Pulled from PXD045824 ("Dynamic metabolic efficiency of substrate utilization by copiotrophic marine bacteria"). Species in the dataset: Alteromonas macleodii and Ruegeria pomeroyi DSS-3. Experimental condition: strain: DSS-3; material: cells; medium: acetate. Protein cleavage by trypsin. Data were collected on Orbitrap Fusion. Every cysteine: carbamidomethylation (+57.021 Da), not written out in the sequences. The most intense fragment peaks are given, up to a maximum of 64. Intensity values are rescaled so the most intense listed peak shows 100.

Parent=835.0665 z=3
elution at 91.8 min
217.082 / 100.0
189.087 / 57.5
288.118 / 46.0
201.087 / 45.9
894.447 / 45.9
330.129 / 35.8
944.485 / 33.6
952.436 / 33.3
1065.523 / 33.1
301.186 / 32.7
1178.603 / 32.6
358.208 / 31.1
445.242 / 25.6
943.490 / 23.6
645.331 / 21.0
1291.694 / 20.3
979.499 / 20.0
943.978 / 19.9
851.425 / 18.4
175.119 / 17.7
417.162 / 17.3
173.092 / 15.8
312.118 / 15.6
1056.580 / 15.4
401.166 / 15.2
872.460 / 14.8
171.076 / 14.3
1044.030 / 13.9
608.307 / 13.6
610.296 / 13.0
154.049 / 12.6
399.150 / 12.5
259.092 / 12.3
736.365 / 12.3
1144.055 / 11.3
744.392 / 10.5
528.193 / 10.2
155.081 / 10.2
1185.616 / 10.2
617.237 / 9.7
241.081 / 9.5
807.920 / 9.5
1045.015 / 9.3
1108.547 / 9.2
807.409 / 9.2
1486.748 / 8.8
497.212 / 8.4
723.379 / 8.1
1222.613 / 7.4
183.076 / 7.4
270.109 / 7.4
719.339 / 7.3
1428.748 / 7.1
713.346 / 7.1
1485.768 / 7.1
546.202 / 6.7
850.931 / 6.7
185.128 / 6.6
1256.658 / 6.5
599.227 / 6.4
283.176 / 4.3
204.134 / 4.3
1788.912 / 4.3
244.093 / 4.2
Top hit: SEAEEAVSSGAGHLLLTDQYSGPGK
Estimated confidence: 0.99
Mods: none
Monoisotopic mass: 2502.1874 Da
Precursor mass error: -3.9 ppm
Cleavages seen: 20 of 24
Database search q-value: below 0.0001
Organism: Ruegeria pomeroyi
Observed mass: 2502.178 Da
Fragment ions: internal GP at 155.08; internal EA-CO at 173.09; internal EA-H2O at 183.08; a2 at 189.09; internal EA at 201.09; y2 at 204.13; b2 at 217.08; internal EE-H2O at 241.08; internal DQ at 244.09; internal EE at 259.09; b3-H2O at 270.11; y3-H2O at 283.18; b3 at 288.12; y3 at 301.19; internal EAE-H2O at 312.12; internal EAE at 330.13; y4 at 358.21; b4-H2O at 399.15; internal AEEA at 401.17; b4 at 417.16; y5 at 445.24; b5-H2O at 528.19; b5 at 546.20; b6-H2O at 599.23; y6 at 608.31; b6 at 617.24; y7-NH3 at 719.34; y7 at 736.37; y16 2+ at 807.41; y17 2+ at 850.93; y18 2+ at 894.45; y19 2+ at 943.98; y19 2+ isotope at 944.49; y9 at 952.44; y20 2+ at 979.50; y21 2+ at 1044.03; y10 at 1065.52; y22 2+ at 1108.55; y23 2+ at 1144.06; y11 at 1178.60; y12 at 1291.69; y13 at 1428.75; y14 at 1485.77
Likely interfering peptide: ALTEAELAQVGAEVNR/2 at m/z 835.94, with y1 at 175.12; b2 at 185.13; y6 at 645.33; y8 at 872.46; y9 at 943.49; y10 at 1056.58; y11 at 1185.62; y12 at 1256.66; y14 at 1486.75